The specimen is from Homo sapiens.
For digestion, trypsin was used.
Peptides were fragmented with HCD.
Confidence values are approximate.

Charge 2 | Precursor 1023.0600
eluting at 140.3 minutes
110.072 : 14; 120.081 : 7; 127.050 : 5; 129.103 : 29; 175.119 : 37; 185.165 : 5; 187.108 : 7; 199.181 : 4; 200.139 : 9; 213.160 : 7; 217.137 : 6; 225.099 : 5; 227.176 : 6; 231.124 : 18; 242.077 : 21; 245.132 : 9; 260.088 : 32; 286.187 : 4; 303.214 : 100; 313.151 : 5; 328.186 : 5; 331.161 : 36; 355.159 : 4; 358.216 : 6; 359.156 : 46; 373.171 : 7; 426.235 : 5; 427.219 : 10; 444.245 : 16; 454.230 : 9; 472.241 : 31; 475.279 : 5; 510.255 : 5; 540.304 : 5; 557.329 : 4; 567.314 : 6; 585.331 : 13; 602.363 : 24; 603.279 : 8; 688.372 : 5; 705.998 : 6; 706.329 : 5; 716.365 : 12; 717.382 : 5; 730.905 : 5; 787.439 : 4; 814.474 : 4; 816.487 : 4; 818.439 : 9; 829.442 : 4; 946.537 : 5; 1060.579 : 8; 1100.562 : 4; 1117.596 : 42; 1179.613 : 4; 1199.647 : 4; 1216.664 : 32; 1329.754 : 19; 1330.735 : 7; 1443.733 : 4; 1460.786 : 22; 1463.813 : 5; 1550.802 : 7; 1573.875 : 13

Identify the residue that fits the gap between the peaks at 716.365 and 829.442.
Observed difference: 113.077. Matching residue: leucine or isoleucine (L/I). Residue mass: 113.084.

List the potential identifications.
GSDVIIMLVGNKTDLADKR
Estimated probability: 99%

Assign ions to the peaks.
b2-H2O+ 127.050
y1+ 175.119
internal VI-CO 185.165
internal II-CO 199.181
internal VI 213.160
internal IM-CO 217.137
internal II 227.176
b3-H2O+ 242.077
internal IM 245.132
b3+ 260.088
y2-NH3+ 286.187
y2+ 303.214
internal DVI 328.186
a4+ 331.161
internal IIM 358.216
b4+ 359.156
a5+ 444.245
b5-H2O+ 454.230
b5+ 472.241
a6+ 557.329
b6-H2O+ 567.314
b6+ 585.331
y5+ 602.363
a7+ 688.372
b7+ 716.365
y6+ 717.382
y13++ 730.905
y14++ 787.439
y7+ 818.439
b8+ 829.442
y8+ 946.537
y9+ 1060.579
y10-NH3+ 1100.562
y10+ 1117.596
y11-NH3+ 1199.647
y11+ 1216.664
y12+ 1329.754
b14+ 1443.733
y13+ 1460.786
y14+ 1573.875

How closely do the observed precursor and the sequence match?
m/z (calc) = 1023.0566; error = +3.3 ppm.

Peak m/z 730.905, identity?
The ion y13++ gives the peak at m/z 730.905; it corresponds to the last 13 residues (MLVGNKTDLADKR), charge 2+.